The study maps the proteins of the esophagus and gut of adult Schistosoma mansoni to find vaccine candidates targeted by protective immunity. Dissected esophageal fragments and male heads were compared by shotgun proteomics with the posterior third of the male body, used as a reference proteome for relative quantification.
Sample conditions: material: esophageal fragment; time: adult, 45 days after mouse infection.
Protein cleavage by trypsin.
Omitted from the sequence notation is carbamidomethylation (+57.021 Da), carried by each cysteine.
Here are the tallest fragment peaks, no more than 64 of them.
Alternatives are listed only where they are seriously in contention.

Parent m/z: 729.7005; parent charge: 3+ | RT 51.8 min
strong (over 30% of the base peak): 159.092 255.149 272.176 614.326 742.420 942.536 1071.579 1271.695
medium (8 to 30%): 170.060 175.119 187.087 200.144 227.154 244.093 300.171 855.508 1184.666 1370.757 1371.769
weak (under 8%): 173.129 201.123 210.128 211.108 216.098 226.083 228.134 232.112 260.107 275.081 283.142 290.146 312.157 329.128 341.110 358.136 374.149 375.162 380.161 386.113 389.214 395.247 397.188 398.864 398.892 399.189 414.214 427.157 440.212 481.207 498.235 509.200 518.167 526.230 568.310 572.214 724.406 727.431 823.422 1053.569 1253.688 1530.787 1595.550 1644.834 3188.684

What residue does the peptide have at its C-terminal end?
It is arginine (R).

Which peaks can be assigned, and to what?
175.119 [y1], 290.146 [y2], 389.214 [y3], 614.326 [y5], 742.420 [y6], 855.508 [y7], 942.536 [y8], 1071.579 [y9], 1184.666 [y10], 1271.695 [y11], 1370.757 [y12], 1530.787 [y13], 1644.834 [y14], 300.171 [b2], 414.214 [b3], 724.406 [y6-H2O], 1053.569 [y9-H2O], 1253.688 [y11-H2O], 397.188 [b3-NH3], 526.230 [b4-NH3], 272.176 [a2], 173.129 [internal SI-CO], 201.123 [internal SI], 216.098 [internal NE-CO], 226.083 [internal NE-H2O], 228.134 [internal LN], 232.112 [internal CV-CO], 244.093 [internal NE], 260.107 [internal CV], 275.081 [internal NC], 358.136 [internal NEN], 374.149 [internal NCV], 440.212 [internal PQVD], 518.167 [internal NENC], 159.092 [W immonium], 1371.769 [y12 M+1]

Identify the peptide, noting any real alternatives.
WLNENCVSIESIKPQVDR
Estimated confidence: 99%

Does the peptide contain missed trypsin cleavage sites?
No, none.

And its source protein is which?
Adenosylhomocysteinase (G4LX03), residues 310 to 327.